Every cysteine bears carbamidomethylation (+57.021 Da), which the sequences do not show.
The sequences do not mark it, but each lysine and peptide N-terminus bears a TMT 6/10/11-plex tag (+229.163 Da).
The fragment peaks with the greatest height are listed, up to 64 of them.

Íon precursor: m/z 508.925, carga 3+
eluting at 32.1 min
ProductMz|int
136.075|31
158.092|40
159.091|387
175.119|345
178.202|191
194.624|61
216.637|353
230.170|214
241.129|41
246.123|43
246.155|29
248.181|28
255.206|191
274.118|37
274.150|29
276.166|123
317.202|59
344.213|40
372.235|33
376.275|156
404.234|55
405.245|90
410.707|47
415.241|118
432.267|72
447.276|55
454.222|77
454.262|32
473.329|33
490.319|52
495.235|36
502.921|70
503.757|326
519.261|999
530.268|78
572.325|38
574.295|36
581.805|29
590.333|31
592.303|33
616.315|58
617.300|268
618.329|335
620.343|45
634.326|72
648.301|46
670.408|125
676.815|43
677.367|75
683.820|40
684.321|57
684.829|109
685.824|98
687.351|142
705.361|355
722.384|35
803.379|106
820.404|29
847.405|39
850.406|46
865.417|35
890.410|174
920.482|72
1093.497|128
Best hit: SSDVSWSDTRR
Assignment confidence: 0.99
Explained intensity: 70% | Bonds covered: 9 of 10 | Organism: Mus musculus | Precursor neutral mass: 1523.753 Da | Order taken from the database: T9-R10
Fragment ions:
158.092 → y1-17
159.091 → W immonium
175.119 → y1
216.637 → y3^2
230.170 → intact tag
246.123 → int. SW-28
274.118 → int. SW
274.150 → y4^2
317.202 → b1
404.234 → b2
410.707 → y6^2
415.241 → y3-17
432.267 → y3
454.222 → y7^2
502.921 → prec-18^3
503.757 → y8^2
519.261 → b3
530.268 → y4-17
590.333 → a4
616.315 → y5-18
617.300 → y5-17
618.329 → b4
634.326 → y5
677.367 → a5
687.351 → b5-18
705.361 → b5
803.379 → y6-17
820.404 → y6
890.410 → y7-17
1093.497 → b8

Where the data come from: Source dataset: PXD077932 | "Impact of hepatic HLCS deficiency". In terms of species, the sample is from Mus musculus. Sample conditions: run type: fraction series; material: liver; genotype: Hlcs floxed; time: 24 h fasted; tmt mix: eGFP-injected control and iCre-injected Hlcs liver knockout; fraction: 24. Peptides were generated by digestion with trypsin. Data were collected with HCD fragmentation on Orbitrap Fusion Lumos.